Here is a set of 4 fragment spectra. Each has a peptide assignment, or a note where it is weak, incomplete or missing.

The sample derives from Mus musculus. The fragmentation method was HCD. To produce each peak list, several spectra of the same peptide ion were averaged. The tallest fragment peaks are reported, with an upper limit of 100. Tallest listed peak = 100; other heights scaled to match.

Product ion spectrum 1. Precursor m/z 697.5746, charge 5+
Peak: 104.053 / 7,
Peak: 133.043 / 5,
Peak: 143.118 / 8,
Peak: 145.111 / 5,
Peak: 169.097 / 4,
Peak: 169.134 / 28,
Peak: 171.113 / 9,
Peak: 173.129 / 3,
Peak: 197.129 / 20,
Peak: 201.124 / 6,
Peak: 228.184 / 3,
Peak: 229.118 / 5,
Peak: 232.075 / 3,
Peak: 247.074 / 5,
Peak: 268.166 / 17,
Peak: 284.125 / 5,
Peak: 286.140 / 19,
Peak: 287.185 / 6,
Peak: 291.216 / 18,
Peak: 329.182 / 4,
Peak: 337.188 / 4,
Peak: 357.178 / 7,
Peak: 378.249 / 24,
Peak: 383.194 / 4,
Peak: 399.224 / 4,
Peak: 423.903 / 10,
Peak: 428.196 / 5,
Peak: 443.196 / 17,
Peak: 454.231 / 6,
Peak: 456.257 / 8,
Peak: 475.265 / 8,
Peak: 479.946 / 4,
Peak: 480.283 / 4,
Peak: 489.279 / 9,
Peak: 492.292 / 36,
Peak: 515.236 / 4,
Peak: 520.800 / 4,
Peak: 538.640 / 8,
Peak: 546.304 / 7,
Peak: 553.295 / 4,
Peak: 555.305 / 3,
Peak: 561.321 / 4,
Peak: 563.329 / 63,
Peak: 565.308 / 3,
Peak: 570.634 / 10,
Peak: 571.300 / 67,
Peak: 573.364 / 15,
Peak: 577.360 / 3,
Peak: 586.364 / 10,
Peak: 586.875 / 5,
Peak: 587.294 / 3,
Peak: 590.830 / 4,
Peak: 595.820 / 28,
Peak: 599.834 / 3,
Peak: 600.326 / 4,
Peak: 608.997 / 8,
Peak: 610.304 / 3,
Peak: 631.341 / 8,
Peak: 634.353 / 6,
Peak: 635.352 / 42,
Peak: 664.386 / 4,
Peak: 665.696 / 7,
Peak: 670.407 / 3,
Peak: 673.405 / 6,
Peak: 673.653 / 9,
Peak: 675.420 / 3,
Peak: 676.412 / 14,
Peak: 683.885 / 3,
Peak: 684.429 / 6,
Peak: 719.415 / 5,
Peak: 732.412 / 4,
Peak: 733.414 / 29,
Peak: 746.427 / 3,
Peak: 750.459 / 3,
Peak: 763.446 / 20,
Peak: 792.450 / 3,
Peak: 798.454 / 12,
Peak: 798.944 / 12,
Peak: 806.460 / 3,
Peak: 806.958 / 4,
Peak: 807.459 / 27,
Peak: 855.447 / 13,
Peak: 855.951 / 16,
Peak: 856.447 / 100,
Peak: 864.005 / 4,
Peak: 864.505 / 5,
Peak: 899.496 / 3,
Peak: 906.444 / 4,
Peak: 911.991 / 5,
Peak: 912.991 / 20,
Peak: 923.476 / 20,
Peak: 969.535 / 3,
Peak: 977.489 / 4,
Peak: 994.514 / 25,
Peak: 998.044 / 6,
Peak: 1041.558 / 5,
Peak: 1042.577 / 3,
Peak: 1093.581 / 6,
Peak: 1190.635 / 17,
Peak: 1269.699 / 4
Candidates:
- [iTRAQ4plex]-K[iTRAQ4plex]SS[Phospho]PK[iTRAQ4plex]SAAPVMDLLGLDAPVAC[Carbamidomethyl]SIANSK[iTRAQ4plex] (0.75)
- [iTRAQ4plex]-K[iTRAQ4plex]S[Phospho]SPK[iTRAQ4plex]SAAPVMDLLGLDAPVAC[Carbamidomethyl]SIANSK[iTRAQ4plex] (0.20)
Source protein: Stromal membrane-associated protein 2 (Smap2, Q7TN29)
Annotated peaks (first sequence): 104.053 imm(M) | 133.043 imm(C(cam)) | 143.118 LG-CO internal | 145.111 intact tag | 169.097 AP internal | 169.134 PV-CO internal | 171.113 LG internal | 173.129 SI-CO internal | 197.129 PV internal | 201.124 SI internal | 229.118 DL internal | 232.075 AC[Carbamidomethyl] internal | 247.074 MD internal | 268.166 APV internal | 284.125 DAP internal | 286.140 GLD internal | 287.185 b3-H3PO4^2 | 291.216 y1 | 357.178 GLDA internal | 378.249 y2 | 383.194 DAPV internal | 399.224 DLLG internal | 423.903 b8^3 | 428.196 PVAC[Carbamidomethyl] internal | 443.196 PVMD internal | 456.257 b9^3 | 475.265 y3-NH3 | 489.279 b10^3 | 492.292 y3 | 515.236 PVAC[Carbamidomethyl]S internal | 520.800 b5^2 | 546.304 y4-NH3 | 555.305 b6-H2O^2 | 563.329 y4 | 571.300 b12^3 | 573.364 b3-H3PO4 | 586.364 b8-H3PO4^2 | 586.875 b8-H3PO4^2 13C | 590.830 b7-H2O^2 | 595.820 y10^2 | 599.834 b7^2 | 600.326 b7^2 13C | 608.997 b13^3 | 631.341 y11^2 | 635.352 b8^2 | 665.696 b15^3 | 676.412 y5 | 683.885 b9^2 | 684.429 b10-H3PO4^2 | 733.414 b10^2 | 746.427 y6-NH3 | 763.446 y6 | 807.459 b12-H3PO4^2 | 856.447 b12^2 | 864.005 b13-H3PO4^2 | 864.505 b13-H3PO4^2 13C | 906.444 y7-NH3 | 912.991 b13^2 | 923.476 y7 | 969.535 b14^2 | 977.489 y8-NH3 | 994.514 y8 | 998.044 b15^2 | 1093.581 y9 | 1190.635 y10 | 1269.699 b8

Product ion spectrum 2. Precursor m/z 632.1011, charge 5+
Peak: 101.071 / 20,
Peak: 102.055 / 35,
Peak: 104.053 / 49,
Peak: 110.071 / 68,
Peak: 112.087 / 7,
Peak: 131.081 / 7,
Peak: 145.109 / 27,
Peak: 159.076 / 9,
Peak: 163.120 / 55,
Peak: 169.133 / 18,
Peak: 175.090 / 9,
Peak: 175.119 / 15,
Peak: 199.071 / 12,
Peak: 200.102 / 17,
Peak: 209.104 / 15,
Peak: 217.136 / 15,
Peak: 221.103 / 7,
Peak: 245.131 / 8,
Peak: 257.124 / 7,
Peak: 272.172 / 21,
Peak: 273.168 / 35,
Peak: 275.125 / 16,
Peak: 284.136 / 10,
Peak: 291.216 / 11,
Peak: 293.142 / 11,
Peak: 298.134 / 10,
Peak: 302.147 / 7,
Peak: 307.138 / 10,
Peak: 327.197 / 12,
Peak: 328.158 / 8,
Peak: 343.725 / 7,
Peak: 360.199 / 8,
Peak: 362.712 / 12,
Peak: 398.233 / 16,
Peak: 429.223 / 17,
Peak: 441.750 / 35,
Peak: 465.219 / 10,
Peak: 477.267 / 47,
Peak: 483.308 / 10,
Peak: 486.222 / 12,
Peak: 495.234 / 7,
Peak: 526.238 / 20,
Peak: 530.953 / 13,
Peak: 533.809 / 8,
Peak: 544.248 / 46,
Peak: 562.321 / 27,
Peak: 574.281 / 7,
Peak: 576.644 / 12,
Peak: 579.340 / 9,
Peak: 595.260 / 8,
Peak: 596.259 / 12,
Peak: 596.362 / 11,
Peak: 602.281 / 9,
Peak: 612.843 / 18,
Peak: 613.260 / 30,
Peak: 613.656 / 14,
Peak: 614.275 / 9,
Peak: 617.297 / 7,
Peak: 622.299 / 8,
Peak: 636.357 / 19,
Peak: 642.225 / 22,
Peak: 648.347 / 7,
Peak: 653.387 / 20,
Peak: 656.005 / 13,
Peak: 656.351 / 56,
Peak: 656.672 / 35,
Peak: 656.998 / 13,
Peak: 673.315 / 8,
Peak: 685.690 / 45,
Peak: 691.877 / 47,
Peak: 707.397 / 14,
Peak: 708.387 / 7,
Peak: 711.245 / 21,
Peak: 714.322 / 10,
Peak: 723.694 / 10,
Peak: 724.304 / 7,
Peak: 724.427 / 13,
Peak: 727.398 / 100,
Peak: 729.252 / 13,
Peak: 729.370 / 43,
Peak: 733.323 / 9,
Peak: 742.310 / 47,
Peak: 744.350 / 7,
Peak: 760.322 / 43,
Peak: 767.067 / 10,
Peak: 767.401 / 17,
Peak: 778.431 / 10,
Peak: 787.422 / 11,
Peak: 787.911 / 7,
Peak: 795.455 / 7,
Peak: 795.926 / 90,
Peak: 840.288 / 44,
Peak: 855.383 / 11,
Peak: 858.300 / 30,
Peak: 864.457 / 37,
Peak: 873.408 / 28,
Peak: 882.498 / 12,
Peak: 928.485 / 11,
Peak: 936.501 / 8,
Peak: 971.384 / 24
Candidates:
- [iTRAQ4plex]-QSS[Phospho]DSELMAQQHHAASTGLASAAGPARPR (0.75)
- [iTRAQ4plex]-QS[Phospho]SDSELMAQQHHAASTGLASAAGPARPR (0.25)
Source protein: SH3 and multiple ankyrin repeat domains protein 3 (Shank3, Q4ACU6)
Annotated peaks (first sequence): 101.071 imm(Q) | 102.055 imm(E) | 104.053 imm(M) | 110.071 imm(H) | 112.087 imm(R-NH3) | 131.081 AS-CO internal | 145.109 intact tag | 159.076 AS internal | 175.119 y1 | 200.102 AQ internal | 209.104 HA internal | 217.136 LM-CO internal | 245.131 LM internal | 257.124 QQ internal | 272.172 y2 | 273.168 b1 | 275.125 HH internal | 327.197 y6^2 | 328.158 AQQ internal | 360.199 b2 | 362.712 y7^2 | 398.233 y8^2 | 429.223 b3-H3PO4 | 441.750 y9^2 | 465.219 AQQH internal | 477.267 y10^2 | 530.953 y17^3 | 533.809 y11^2 | 544.248 b4-H3PO4 | 562.321 y12^2 | 576.644 y18^3 | 579.340 y5-NH3 | 596.362 y5 | 612.843 y13^2 | 636.357 y6-NH3 | 642.225 b4 | 653.387 y6 | 685.690 y21^3 | 691.877 y15^2 | 707.397 y7-NH3 | 711.245 b5-H2O | 724.427 y7 | 727.398 y16^2 | 729.252 b5 | 729.370 y22^3 | 760.322 b6-H3PO4 | 767.067 y23^3 | 767.401 y23^3 13C | 778.431 y8-NH3 | 795.455 y8 | 795.926 y17^2 | 840.288 b6-H2O | 858.300 b6 | 864.457 y18^2 | 873.408 b7-H3PO4 | 882.498 y9 | 928.485 y19^2 | 936.501 y10-NH3 | 971.384 b7

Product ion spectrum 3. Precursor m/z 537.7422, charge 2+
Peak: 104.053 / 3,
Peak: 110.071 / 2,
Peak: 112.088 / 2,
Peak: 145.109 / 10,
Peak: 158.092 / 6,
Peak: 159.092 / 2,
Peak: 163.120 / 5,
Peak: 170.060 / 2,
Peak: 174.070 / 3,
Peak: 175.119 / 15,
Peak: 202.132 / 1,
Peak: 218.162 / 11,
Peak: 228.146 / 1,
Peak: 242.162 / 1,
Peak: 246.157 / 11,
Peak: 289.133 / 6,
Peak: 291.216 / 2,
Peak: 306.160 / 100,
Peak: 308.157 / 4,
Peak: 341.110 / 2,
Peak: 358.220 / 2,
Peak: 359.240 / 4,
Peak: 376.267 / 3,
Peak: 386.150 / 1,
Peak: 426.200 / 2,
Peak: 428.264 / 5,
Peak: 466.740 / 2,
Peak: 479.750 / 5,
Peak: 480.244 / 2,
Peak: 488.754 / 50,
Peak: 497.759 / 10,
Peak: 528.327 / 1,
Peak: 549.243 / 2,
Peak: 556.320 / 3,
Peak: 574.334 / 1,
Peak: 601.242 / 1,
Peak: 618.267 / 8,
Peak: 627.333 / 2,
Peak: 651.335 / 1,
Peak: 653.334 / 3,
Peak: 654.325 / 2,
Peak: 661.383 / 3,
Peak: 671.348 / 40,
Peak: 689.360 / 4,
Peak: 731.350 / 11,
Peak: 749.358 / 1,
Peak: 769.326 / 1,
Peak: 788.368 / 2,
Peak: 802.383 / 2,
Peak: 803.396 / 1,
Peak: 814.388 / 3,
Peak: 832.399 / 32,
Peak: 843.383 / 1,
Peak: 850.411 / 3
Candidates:
- [iTRAQ4plex]-TLS[Phospho]QDMR (0.99)
Intensity explained: 72%
Bond coverage: 5 of 6
Source protein: Multivesicular body subunit 12A (Mvb12a, Q78HU3)
Annotated peaks: 104.053 imm(M) | 112.088 imm(R-NH3) | 145.109 intact tag | 158.092 y1-NH3 | 175.119 y1 | 218.162 a1 | 246.157 b1 | 289.133 y2-NH3 | 306.160 y2 | 359.240 b2 | 428.264 b3-H3PO4 | 488.754 precursor-H3PO4^2 | 549.243 y4 | 556.320 b4-H3PO4 | 618.267 y5-H3PO4 | 671.348 b5-H3PO4 | 731.350 y6-H3PO4 | 769.326 b5 | 802.383 b6-H3PO4 | 803.396 b6-H3PO4 13C

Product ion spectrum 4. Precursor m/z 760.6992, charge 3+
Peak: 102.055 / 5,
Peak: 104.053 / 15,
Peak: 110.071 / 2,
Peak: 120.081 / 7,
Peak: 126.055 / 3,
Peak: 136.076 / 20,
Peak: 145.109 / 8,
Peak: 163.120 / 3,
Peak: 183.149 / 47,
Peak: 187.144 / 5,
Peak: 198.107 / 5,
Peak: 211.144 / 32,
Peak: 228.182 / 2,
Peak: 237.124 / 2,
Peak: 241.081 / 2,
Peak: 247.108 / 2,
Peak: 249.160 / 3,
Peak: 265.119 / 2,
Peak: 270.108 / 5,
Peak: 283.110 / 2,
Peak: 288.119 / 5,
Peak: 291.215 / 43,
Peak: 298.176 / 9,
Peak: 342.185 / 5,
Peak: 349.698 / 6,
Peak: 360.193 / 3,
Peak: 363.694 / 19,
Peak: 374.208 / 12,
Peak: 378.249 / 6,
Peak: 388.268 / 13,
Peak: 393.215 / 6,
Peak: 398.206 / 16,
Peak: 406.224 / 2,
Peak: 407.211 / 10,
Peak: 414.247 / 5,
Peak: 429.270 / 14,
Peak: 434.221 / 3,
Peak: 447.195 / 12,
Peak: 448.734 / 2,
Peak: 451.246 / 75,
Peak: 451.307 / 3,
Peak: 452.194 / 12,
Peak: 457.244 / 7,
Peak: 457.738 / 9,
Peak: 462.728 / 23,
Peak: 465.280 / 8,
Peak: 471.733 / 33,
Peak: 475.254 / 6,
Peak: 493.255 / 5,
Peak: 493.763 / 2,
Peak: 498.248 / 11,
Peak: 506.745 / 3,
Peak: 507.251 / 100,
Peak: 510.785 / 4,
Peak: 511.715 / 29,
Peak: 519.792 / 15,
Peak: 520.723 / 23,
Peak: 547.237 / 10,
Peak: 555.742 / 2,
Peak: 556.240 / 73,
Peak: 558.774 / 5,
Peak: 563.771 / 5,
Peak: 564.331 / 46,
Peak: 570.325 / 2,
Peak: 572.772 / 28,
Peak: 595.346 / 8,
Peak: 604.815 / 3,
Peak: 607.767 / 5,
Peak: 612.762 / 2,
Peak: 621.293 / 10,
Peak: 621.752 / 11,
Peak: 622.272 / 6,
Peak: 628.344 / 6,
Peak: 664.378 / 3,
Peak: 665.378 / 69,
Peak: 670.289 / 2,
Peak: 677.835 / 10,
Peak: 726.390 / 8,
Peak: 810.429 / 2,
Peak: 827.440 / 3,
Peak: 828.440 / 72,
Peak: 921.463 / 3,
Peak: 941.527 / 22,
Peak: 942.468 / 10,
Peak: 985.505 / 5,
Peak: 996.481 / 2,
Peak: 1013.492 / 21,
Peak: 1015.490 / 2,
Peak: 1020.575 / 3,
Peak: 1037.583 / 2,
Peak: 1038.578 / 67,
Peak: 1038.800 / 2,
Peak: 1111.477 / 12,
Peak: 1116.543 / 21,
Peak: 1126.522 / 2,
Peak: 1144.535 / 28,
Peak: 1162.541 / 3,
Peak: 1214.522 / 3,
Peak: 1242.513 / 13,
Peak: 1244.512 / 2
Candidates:
- [iTRAQ4plex]-RQPS[Phospho]MSEAMPLYTLC[Carbamidomethyl]K[iTRAQ4plex] (0.98)
Intensity explained: 79%
Bond coverage: 10 of 15
Source protein: RNA polymerase II subunit A C-terminal domain phosphatase (Ctdp1, Q7TSG2)
Annotated peaks: 102.055 imm(E) | 104.053 imm(M) | 136.076 imm(Y) | 145.109 intact tag | 183.149 PL-CO internal | 211.144 PL internal | 237.124 YT-CO internal | 247.108 YT-H2O internal | 265.119 YT internal | 270.108 SEA-H2O internal | 288.119 SEA internal | 291.215 y1 | 298.176 b4-H3PO4^2 | 342.185 MPL internal | 363.694 b5-H3PO4^2 | 374.208 PLY internal | 407.211 b6-H3PO4^2 | 429.270 b2 | 434.221 y2-NH3 | 447.195 b6-H2O^2 | 451.246 y2 | 471.733 b7-H3PO4^2 | 475.254 PLYT internal | 507.251 b8-H3PO4^2 | 510.785 y7-H2O^2 | 511.715 b7-H2O^2 | 519.792 y7^2 | 520.723 b7^2 | 547.237 b8-H2O^2 | 556.240 b8^2 | 564.331 y3 | 572.772 b9-H3PO4^2 | 595.346 b4-H3PO4 | 621.293 b10-H3PO4^2 | 665.378 y4 | 670.289 b10^2 | 677.835 b11-H3PO4^2 | 726.390 b5-H3PO4 | 810.429 y5-H2O | 828.440 y5 | 941.527 y6 | 1013.492 b8-H3PO4 | 1020.575 y7-H2O | 1038.578 y7 | 1111.477 b8 | 1144.535 b9-H3PO4 | 1214.522 a9 | 1242.513 b9